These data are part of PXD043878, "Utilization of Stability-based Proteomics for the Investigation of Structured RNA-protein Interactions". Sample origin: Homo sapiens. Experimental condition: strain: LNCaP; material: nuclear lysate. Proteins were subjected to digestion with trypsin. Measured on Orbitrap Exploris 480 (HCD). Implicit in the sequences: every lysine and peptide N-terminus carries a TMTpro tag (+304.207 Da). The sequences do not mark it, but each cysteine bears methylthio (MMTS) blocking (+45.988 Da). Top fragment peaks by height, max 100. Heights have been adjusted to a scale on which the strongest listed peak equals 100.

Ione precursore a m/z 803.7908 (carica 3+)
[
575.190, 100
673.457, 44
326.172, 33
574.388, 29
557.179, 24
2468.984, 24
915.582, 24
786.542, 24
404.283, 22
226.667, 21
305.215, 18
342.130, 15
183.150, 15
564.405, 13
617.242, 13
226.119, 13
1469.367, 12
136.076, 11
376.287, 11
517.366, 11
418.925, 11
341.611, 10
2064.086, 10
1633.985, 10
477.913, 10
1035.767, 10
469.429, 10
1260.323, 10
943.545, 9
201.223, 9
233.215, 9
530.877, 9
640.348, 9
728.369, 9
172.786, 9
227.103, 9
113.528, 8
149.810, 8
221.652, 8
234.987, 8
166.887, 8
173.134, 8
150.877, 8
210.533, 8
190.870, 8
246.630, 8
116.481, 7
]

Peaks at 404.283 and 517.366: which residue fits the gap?
That is a gap of 113.083, so it matches leucine or isoleucine (L/I) (residue mass 113.084).

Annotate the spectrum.
imm. Y (136.076) | whole tag (305.215) | internal PLD (326.172) | internal DPE (342.130) | a1 (376.287) | b1 (404.283) | b2 (517.366) | y2 (564.405) | b3 (574.388) | b4 (673.457) | b5 (786.542) | b6 (915.582) | y5 (943.545)

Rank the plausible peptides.
VIGVLEPLDPEDYTKL
Match confidence: 99%